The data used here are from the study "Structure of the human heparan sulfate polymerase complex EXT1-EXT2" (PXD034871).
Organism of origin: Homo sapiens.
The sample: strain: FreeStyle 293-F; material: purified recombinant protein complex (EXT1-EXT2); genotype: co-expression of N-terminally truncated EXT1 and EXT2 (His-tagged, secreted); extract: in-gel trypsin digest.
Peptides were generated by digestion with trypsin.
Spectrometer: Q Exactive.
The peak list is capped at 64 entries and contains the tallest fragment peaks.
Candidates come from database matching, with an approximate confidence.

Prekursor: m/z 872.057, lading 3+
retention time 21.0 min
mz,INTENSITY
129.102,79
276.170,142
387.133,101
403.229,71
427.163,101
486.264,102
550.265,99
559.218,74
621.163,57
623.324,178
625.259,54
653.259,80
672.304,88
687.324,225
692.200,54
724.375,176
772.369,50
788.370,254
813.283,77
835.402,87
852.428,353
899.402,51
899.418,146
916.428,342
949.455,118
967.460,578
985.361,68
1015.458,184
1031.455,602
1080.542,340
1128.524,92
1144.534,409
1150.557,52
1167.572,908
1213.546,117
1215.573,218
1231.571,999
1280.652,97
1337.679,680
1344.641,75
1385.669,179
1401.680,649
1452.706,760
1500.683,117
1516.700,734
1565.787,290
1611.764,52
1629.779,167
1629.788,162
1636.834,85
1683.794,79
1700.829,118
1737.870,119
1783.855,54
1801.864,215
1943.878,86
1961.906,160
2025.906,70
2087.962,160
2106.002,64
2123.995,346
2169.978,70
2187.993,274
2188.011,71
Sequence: FKC(+47.98)PEC(+57.02)TAIDGLSLDQTHM(+15.99)VER (probable)
PTMs: trioxidation on C3, carbamidomethylation on C6 and oxidation on M19
Elemental formula: C107H172N30O40S3
Matched intensity: 84%
Backbone bonds with an ion: 17 of 21
Organism: Homo sapiens
Stretches of unproven order: F1-K2, P4-E5, V20-R22
Fragment matches: 276.170 [b2], 387.133 [internal PEC(+57.02)], 403.229 [y3], 427.163 [b3], 486.264 [y4-CH4SO], 550.265 [y4], 559.218 [internal PEC(+57.02)TA], 623.324 [y5-CH4SO], 625.259 [a5], 653.259 [b5], 672.304 [internal PEC(+57.02)TAI], 687.324 [y5], 724.375 [y6-CH4SO], 788.370 [y6], 813.283 [b6], 852.428 [y7-CH4SO], 899.402 [y7-NH3], 916.428 [y7], 967.460 [y8-CH4SO], 1031.455 [y8], 1080.542 [y9-CH4SO], 1144.534 [y9], 1167.572 [y10-CH4SO], 1231.571 [y10], 1280.652 [y11-CH4SO], 1337.679 [y12-CH4SO], 1344.641 [y11], 1401.680 [y12], 1452.706 [y13-CH4SO], 1516.700 [y13], 1565.787 [y14-CH4SO], 1611.764 [y14-H2O], 1629.788 [y14], 1636.834 [y15-CH4SO], 1683.794 [y15-NH3], 1700.829 [y15], 1737.870 [y16-CH4SO], 1783.855 [y16-H2O], 1801.864 [y16], 1943.878 [y17-H2O], 1961.906 [y17], 2123.995 [y19-CH4SO], 2169.978 [y19-H2O], 2187.993 [y19]